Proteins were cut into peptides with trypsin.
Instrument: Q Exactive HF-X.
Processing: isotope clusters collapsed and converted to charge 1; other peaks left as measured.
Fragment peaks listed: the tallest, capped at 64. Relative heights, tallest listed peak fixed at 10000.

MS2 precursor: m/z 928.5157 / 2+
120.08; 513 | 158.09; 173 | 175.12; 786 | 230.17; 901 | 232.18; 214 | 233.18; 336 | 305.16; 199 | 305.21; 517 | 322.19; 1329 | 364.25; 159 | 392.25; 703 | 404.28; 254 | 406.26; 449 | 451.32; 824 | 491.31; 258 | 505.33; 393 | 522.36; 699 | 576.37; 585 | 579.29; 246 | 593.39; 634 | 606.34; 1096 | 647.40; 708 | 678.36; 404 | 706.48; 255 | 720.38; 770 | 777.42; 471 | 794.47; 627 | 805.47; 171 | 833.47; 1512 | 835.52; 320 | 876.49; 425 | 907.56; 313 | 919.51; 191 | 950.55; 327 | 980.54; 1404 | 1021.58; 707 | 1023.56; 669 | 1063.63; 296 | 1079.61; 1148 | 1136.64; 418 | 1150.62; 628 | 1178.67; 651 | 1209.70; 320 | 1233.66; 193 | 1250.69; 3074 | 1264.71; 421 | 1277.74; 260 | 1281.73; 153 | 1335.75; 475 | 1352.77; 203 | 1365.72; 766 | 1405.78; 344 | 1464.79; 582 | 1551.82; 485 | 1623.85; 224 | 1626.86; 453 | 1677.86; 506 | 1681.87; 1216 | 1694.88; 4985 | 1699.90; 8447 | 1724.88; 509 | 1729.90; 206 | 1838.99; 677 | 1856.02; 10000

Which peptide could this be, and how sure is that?
1. (+304.21)-SVDNLFVVVQEFR, 0.99

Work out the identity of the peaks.
120.08,imm(F)
158.09,y1-NH3
175.12,y1
305.16,y2-NH3
305.21,intact tag
322.19,y2
364.25,a1
392.25,b1
491.31,b2
579.29,y4
606.34,b3
678.36,y5
720.38,b4
777.42,y6
805.47,a5
833.47,b5
876.49,y7
919.51,parent-H2O++
980.54,b6
1023.56,y8
1079.61,b7
1136.64,y9
1178.67,b8
1233.66,y10-NH3
1250.69,y10
1277.74,b9
1365.72,y11
1464.79,y12
1856.02,parent

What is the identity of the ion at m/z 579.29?
Assignment for m/z 579.29: y4, i.e. the last 4 residues (QEFR), charge 1+.

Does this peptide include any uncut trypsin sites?
None were missed.